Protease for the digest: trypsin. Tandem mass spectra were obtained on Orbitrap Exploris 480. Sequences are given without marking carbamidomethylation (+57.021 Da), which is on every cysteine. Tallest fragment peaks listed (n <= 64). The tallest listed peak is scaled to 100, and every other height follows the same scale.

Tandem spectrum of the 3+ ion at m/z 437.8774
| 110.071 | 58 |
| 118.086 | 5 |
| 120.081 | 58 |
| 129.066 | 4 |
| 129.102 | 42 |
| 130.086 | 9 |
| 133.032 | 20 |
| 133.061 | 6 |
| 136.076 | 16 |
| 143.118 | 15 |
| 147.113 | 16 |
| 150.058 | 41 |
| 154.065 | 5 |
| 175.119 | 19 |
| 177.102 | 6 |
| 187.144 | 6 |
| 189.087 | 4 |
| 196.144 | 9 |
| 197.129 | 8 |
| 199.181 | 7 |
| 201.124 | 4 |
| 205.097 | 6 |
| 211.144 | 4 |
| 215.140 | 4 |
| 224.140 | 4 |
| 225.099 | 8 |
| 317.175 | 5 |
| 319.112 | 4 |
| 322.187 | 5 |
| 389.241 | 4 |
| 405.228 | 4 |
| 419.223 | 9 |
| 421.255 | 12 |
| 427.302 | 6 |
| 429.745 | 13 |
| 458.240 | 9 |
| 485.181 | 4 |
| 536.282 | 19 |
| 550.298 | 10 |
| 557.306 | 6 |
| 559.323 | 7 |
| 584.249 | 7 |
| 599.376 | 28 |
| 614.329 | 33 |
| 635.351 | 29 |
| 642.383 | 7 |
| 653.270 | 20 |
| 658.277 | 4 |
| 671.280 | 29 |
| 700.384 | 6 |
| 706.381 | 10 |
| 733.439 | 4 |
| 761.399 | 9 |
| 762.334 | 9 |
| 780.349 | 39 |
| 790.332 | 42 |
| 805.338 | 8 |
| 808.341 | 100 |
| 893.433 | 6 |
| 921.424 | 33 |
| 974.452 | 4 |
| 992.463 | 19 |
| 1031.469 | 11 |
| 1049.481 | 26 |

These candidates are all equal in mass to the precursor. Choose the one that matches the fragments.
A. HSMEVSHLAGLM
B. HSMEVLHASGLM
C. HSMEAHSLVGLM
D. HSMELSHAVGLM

HSMEVSHLAGLM, option A.

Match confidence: 0.99
Marked peaks: immonium H (110.071) | int AG (129.066) | y1 (150.058) | b2 (225.099) | int HLA (322.187) | b4 (485.181) | b5 (584.249) | b6-H2O (653.270) | b6 (671.280) | a7 (780.349) | b7-H2O (790.332) | b7 (808.341) | a8 (893.433) | b8 (921.424) | b9-H2O (974.452) | b9 (992.463) | b10-H2O (1031.469) | b10 (1049.481)